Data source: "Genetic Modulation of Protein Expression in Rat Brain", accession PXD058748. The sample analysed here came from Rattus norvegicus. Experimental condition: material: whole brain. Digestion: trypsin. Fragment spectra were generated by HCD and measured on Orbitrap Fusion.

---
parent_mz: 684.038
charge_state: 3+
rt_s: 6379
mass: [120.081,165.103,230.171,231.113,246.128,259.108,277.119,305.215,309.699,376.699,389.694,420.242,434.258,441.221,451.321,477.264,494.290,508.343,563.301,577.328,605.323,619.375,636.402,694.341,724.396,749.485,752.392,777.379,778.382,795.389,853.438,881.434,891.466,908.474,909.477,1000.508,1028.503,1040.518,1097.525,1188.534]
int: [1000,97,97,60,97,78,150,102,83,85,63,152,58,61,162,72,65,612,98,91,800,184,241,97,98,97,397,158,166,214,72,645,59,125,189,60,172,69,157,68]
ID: [TMTpro]-DGQFEFC[Carbamidomethyl]LLQGK[TMTpro]
Conf.: 0.99
Modified residues: a TMTpro tag on the N-terminus, carbamidomethylation on C7 and a TMTpro tag on K12
Elemental formula: C80[13C]14H146N18[15N]4O26S
Calculated monoisotopic mass: 2049.0850 Da
Share of listed intensity explained: 71%
Bond coverage: 11 of 11
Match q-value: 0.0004
Taxon: Rattus norvegicus
Observed mass: 2049.092 Da
Order not fixed by the main ion series: none
Ions assigned:
imm F: 120.081
b3: 605.323
b5: 881.434
y2: 508.343
b4: 752.392
y3: 636.402
y3-NH3: 619.375
b6: 1028.503
y1: 451.321
b1: 420.242
int FE: 277.119
whole tag: 305.215
a4: 724.396
y4: 749.485
a3: 577.328
int FE-H2O: 259.108
b2: 477.264
a5: 853.438
b7: 1188.534
a6: 1000.508